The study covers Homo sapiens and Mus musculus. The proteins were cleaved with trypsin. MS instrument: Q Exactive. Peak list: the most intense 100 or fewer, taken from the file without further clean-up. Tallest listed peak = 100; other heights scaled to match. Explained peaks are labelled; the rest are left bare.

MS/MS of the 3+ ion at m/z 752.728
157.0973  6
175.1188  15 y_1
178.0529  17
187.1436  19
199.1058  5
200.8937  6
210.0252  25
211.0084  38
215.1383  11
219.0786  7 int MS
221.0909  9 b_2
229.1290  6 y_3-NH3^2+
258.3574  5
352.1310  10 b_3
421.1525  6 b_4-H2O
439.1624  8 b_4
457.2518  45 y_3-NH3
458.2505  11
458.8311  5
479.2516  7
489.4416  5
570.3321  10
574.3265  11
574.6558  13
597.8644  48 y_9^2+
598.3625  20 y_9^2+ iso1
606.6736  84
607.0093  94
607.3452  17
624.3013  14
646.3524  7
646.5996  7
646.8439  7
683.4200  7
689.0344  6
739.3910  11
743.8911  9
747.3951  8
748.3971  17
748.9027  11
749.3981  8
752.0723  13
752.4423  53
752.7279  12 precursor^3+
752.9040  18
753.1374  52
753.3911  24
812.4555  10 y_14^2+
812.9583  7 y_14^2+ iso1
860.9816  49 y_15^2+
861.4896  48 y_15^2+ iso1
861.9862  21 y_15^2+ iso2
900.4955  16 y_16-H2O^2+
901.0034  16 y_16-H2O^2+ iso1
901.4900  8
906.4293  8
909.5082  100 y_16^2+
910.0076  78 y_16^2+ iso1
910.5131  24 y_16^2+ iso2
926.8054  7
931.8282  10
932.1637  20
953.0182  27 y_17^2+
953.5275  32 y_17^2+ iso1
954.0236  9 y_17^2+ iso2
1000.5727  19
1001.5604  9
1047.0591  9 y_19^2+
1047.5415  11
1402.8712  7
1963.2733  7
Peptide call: YGMSPPGSVADKRKNPPWIR
Match confidence: 90%
PTMs: none | Elemental formula: C101H158N30O27S | Monoisotopic mass: 2255.1633 Da | Explained intensity: 45% | Cleavages seen: 8 of 19 | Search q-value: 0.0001 | Protein match: Large ribosomal subunit protein uL24m (MRPL24, Q96A35) | Residues: 21-40 | Taxon: Homo sapiens | Precursor neutral mass: 2255.162 Da